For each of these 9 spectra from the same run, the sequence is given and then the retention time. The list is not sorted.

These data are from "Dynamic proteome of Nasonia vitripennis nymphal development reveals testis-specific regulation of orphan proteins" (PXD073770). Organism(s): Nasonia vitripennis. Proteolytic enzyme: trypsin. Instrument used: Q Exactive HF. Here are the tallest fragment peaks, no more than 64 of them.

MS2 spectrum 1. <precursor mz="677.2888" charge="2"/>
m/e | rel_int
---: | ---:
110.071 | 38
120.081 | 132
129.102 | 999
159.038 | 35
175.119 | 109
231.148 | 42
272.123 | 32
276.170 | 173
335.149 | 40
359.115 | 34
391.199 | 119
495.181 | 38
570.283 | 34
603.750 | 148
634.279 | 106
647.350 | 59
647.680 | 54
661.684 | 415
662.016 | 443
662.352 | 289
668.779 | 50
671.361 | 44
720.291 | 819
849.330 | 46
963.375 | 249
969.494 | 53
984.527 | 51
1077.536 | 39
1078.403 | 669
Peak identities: 175.119 [y1], 335.149 [y2], 495.181 [y3], 720.291 [y5], 849.330 [y6], 963.375 [y7], 1078.403 [y8], 603.750 [y9(2+)], 276.170 [b2], 391.199 [b3], 634.279 [b5], 668.779 [precursor-NH3(2+)], 120.081 [immonium F]
Peptide: FKDNEPQC[+57.0215]C[+57.0215]R
Est. probability: 99%
RT: 12.8 min

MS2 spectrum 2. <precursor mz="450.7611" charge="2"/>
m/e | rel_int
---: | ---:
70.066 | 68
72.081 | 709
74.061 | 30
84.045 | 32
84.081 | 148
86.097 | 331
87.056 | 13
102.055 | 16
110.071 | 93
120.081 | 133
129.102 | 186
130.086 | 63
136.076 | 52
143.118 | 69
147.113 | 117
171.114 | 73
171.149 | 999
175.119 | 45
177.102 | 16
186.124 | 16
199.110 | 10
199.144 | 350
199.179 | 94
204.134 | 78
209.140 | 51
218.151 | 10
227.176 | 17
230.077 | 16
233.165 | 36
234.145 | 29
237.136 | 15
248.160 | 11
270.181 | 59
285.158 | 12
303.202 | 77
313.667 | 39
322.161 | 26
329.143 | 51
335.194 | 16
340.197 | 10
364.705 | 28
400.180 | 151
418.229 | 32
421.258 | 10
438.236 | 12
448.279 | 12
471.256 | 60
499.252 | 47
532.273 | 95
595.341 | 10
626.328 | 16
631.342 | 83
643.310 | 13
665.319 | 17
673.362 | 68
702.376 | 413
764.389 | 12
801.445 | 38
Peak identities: 147.113 [y1], 204.134 [y2], 303.202 [y3], 418.229 [y4], 532.273 [y5], 631.342 [y6], 702.376 [y7], 801.445 [y8], 199.144 [b2], 270.181 [b3], 129.102 [y1-H2O], 130.086 [y1-NH3], 186.124 [y2-H2O], 171.149 [a2], 143.118 [VA-CO internal], 171.114 [VA internal], 230.077 [ND internal], 329.143 [VND internal], 400.180 [AVND internal], 72.081 [immonium V], 84.081 [immonium K-NH3], 87.056 [immonium N]
Peptide: VVAVNDVGK
Est. probability: 99%
RT: 23.7 min

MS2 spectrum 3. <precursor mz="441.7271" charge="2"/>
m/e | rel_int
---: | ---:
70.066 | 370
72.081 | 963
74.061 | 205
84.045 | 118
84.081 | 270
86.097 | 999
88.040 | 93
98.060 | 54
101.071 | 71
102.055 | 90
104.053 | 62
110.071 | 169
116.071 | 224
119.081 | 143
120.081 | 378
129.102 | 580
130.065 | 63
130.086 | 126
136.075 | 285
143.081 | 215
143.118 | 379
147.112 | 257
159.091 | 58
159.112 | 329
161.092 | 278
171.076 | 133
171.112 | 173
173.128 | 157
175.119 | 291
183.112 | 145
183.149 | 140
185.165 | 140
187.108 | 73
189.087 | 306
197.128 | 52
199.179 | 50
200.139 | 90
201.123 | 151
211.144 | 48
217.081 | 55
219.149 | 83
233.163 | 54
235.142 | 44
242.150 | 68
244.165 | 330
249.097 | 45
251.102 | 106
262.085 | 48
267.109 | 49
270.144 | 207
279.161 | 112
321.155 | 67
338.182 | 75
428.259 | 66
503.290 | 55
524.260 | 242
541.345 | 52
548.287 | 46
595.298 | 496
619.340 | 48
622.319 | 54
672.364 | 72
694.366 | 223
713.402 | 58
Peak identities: 175.119 [y1], 338.182 [y2], 524.260 [y3], 595.298 [y4], 694.366 [y5], 189.087 [b2], 321.155 [y2-NH3], 171.076 [b2-H2O], 270.144 [b3-H2O], 161.092 [a2], 72.081 [immonium V], 74.061 [immonium T], 136.075 [immonium Y], 159.091 [immonium W]
Peptide: STVAWYR
Est. probability: 99%
RT: 39.3 min

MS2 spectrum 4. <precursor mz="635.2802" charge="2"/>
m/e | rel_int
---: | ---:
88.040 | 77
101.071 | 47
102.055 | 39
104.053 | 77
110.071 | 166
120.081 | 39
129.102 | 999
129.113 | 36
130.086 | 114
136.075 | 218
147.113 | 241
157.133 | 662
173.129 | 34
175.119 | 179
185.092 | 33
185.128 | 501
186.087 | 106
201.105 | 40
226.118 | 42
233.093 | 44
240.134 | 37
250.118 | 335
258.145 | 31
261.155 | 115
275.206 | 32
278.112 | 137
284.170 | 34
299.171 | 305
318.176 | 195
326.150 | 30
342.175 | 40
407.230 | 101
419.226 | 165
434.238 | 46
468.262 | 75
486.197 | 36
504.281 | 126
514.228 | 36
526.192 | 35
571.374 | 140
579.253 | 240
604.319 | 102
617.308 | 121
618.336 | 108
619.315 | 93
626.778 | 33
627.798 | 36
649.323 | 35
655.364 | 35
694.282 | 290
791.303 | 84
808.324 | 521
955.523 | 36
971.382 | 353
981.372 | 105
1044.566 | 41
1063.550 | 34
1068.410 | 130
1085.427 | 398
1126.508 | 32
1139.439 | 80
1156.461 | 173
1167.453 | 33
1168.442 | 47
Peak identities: 147.113 [y1], 261.155 [y2], 318.176 [y3], 419.226 [y4], 579.253 [y5], 694.282 [y6], 808.324 [y7], 971.382 [y8], 486.197 [y8(2+)], 1085.427 [y9], 1156.461 [y10], 185.128 [b2], 299.171 [b3], 129.102 [y1-H2O], 130.086 [y1-NH3], 791.303 [y7-NH3], 1068.410 [y9-NH3], 1139.439 [y10-NH3], 157.133 [a2], 186.087 [AN internal], 250.118 [NY-CO internal], 278.112 [NY internal], 88.040 [immonium D], 136.075 [immonium Y]
Peptide: LANYNDC[+57.0215]TGNK
Est. probability: 99%
RT: 18.0 min

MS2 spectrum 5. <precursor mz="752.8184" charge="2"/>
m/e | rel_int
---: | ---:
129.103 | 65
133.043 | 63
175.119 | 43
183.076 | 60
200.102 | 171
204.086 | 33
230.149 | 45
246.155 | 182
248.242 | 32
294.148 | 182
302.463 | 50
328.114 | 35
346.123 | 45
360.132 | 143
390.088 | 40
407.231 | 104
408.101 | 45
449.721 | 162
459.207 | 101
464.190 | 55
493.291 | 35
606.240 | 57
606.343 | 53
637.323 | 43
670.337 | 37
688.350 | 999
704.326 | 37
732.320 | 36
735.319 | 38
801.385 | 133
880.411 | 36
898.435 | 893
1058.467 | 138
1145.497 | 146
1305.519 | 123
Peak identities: 175.119 [y1], 246.155 [y2], 704.326 [y7], 801.385 [y8], 898.435 [y9], 449.721 [y9(2+)], 1058.467 [y10], 1145.497 [y11], 1305.519 [y12], 200.102 [b2], 360.132 [b3], 183.076 [b2-NH3], 390.088 [C[+57.0215]SC[+57.0215]-H2O internal], 408.101 [C[+57.0215]SC[+57.0215] internal], 133.043 [immonium C(cam)]
Peptide: AQC[+57.0215]SC[+57.0215]PPGTQGDAR
Est. probability: 99%
RT: 13.7 min

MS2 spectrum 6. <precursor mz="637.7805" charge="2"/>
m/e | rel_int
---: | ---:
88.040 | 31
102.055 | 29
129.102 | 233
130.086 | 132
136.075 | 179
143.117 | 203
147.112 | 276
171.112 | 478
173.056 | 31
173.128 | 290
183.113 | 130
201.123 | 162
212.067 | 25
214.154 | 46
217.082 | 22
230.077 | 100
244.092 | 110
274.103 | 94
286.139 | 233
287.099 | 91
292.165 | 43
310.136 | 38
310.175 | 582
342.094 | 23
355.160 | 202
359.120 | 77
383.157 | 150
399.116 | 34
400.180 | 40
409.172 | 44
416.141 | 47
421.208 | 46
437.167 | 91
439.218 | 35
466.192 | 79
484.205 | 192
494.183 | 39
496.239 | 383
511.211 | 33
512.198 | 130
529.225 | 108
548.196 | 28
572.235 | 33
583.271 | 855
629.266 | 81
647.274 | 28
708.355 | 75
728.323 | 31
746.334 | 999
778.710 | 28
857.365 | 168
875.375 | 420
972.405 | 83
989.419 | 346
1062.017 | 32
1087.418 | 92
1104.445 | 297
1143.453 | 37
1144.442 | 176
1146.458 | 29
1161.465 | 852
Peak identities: 147.112 [y1], 310.175 [y2], 439.218 [y3], 496.239 [y4], 583.271 [y5], 746.334 [y6], 875.375 [y7], 989.419 [y8], 1104.445 [y9], 1161.465 [y10], 171.112 [b2], 286.139 [b3], 400.180 [b4], 529.225 [b5], 129.102 [y1-H2O], 130.086 [y1-NH3], 292.165 [y2-H2O], 421.208 [y3-H2O], 728.323 [y6-H2O], 857.365 [y7-H2O], 1087.418 [y9-NH3], 1143.453 [y10-H2O], 1144.442 [y10-NH3], 572.235 [y10-H2O(2+)], 383.157 [b4-NH3], 511.211 [b5-H2O], 512.198 [b5-NH3], 143.117 [a2], 629.266 [precursor-NH3(2+)], 173.056 [GD internal], 230.077 [DN internal], 244.092 [NE internal], 274.103 [SGE internal], 287.099 [GDN internal], 359.120 [DNE internal], 416.141 [GDNE internal], 437.167 [EYSG internal], 494.183 [NEYS internal], 88.040 [immonium D], 102.055 [immonium E], 136.075 [immonium Y]
Peptide: LGDNEYSGEYK
Est. probability: 99%
RT: 29.2 min

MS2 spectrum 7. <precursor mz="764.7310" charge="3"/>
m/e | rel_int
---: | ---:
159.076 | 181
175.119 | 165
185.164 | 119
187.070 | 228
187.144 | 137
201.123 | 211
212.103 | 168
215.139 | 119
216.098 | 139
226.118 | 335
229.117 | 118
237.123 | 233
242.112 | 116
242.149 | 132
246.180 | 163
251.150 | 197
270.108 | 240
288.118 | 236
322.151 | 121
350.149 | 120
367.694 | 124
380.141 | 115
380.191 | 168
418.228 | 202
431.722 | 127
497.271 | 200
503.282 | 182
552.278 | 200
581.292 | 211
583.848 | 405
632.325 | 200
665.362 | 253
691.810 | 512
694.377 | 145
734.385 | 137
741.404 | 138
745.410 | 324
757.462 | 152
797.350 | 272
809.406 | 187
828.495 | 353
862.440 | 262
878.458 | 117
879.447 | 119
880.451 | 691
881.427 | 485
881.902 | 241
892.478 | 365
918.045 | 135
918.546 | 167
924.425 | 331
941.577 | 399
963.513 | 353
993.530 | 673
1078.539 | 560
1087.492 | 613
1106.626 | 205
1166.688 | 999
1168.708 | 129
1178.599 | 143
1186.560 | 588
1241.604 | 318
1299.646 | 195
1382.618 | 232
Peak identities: 246.180 [y2], 418.228 [y4], 581.292 [y5], 694.377 [y6], 809.406 [y7], 924.425 [y8], 1087.492 [y9], 1186.560 [y10], 1299.646 [y11], 226.118 [b4(2+)], 552.278 [b5], 665.362 [b6], 880.451 [b8], 993.530 [b9], 497.271 [b9(2+)], 1106.626 [b10], 734.385 [b7-H2O], 367.694 [b7-H2O(2+)], 862.440 [b8-H2O], 431.722 [b8-H2O(2+)]
Peptide: HALETLSQLIVYDDLYGDVK
Est. probability: 98%
Apparently also in the isolation window: DATYDAFLEDLQK [z=2] - 187.070 [b2], 288.118 [b3], 503.282 [y4], 632.325 [y5], 745.410 [y6], 892.478 [y7], 963.513 [y8], 1078.539 [y9], 1241.604 [y10], 1382.618 [b12]
RT: 82.9 min

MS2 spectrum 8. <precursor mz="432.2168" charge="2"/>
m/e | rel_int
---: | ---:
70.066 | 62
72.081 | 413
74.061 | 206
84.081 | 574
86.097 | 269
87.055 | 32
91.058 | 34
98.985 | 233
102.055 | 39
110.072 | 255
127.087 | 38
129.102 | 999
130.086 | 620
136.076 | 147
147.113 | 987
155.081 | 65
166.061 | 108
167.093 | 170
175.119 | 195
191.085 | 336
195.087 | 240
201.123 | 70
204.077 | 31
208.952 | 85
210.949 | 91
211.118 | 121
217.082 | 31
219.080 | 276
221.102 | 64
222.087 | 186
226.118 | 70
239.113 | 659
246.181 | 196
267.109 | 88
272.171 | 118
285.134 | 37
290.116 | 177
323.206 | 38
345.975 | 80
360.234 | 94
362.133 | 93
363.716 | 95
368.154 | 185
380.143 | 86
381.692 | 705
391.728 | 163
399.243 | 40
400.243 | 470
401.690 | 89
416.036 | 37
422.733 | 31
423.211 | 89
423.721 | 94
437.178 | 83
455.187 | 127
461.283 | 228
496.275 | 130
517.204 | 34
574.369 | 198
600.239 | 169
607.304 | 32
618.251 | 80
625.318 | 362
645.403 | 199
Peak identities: 147.113 [y1], 246.181 [y2], 496.275 [y4], 625.318 [y5], 381.692 [y6(2+)], 239.113 [b2], 368.154 [b3], 455.187 [b4], 618.251 [b5], 129.102 [y1-H2O], 130.086 [y1-NH3], 607.304 [y5-H2O], 221.102 [b2-H2O], 437.178 [b4-H2O], 600.239 [b5-H2O], 74.061 [a1], 211.118 [a2], 423.211 [precursor-H2O(2+)], 217.082 [ES internal], 267.109 [HE internal], 362.133 [ESY-H2O internal], 380.143 [ESY internal], 517.204 [HESY internal], 72.081 [immonium V], 84.081 [immonium K-NH3], 102.055 [immonium E], 110.072 [immonium H], 136.076 [immonium Y]
Peptide: THESYVK
Est. probability: 99%
RT: 8.5 min

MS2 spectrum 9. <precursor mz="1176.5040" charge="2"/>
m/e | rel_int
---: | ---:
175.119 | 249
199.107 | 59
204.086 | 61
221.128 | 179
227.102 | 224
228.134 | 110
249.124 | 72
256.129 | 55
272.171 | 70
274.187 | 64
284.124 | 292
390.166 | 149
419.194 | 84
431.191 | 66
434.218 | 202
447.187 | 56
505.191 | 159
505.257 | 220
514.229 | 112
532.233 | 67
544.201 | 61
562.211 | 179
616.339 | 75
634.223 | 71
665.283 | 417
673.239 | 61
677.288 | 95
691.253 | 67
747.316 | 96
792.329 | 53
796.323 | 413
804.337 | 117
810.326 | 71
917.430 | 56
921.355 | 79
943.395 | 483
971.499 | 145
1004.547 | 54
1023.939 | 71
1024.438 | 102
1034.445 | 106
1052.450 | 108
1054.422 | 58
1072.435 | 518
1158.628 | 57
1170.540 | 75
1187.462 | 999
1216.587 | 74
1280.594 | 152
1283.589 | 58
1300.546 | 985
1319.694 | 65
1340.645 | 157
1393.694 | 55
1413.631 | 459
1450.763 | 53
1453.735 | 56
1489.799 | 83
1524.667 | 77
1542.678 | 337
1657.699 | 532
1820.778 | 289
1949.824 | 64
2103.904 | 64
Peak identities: 175.119 [y1], 274.187 [y2], 434.218 [y3], 505.257 [y4], 665.283 [y5], 796.323 [y6], 943.395 [y7], 1072.435 [y8], 1187.462 [y9], 1300.546 [y10], 1413.631 [y11], 1542.678 [y12], 1657.699 [y13], 1820.778 [y14], 1949.824 [y15], 1023.939 [y16(2+)], 2103.904 [y17], 249.124 [b2], 532.233 [b5], 810.326 [b7], 1052.450 [b9], 1054.422 [y8-H2O], 1524.667 [y12-H2O], 514.229 [b5-H2O], 677.288 [b6-H2O], 792.329 [b7-H2O], 921.355 [b8-H2O], 1034.445 [b9-H2O], 221.128 [a2], 199.107 [PE-CO internal], 227.102 [PE internal], 284.124 [GPE internal], 390.166 [PEY internal], 431.191 [FGPE internal], 447.187 [GPEY internal], 505.191 [PEYD internal], 747.316 [PEYDEL internal], 1024.438 [y16(2+) iso1]
Peptide: TFGPEYDELLDEFMC[+57.0215]AC[+57.0215]VR
Est. probability: 99%
RT: 89.3 min